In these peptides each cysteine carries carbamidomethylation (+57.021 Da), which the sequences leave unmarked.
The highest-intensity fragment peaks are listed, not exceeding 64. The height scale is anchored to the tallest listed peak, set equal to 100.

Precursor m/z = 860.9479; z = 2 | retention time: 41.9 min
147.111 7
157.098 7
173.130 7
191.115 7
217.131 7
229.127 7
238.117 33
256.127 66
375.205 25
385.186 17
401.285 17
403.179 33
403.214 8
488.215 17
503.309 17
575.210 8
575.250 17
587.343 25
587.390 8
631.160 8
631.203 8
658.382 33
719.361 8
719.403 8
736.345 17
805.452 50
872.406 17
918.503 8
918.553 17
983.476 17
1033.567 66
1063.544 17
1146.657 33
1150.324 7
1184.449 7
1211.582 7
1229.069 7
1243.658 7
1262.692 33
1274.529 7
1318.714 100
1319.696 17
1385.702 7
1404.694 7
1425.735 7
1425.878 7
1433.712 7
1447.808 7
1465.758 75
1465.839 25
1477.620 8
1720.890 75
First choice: SPAFGDIDLFAADLLR
Certainty: 99%
Modified residues: none
Calculated monoisotopic mass: 1719.8832 Da
Precursor error: -1.1 ppm
Bond coverage: 10 of 15
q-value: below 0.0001
Precursor neutral mass: 1719.881 Da
Marked peaks:
157.098	a2
238.117	b3-H2O
256.127	b3
385.186	b4-H2O
401.285	y3
488.215	int PAFGD
575.250	b6
587.343	y5
658.382	y6
805.452	y7
918.553	y8
1033.567	y9
1146.657	y10
1243.658	y11-H2O
1318.714	y12
1433.712	b14
1465.758	y13
1720.890	parent

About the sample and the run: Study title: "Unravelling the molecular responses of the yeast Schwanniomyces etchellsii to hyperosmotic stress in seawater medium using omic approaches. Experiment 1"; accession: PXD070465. Sample details: organism: Schwanniomyces etchellsii; strain: CECT 11406; material: yeast cells. Peptides were produced with trypsin as the protease. Spectrometer: TripleTOF 6600+.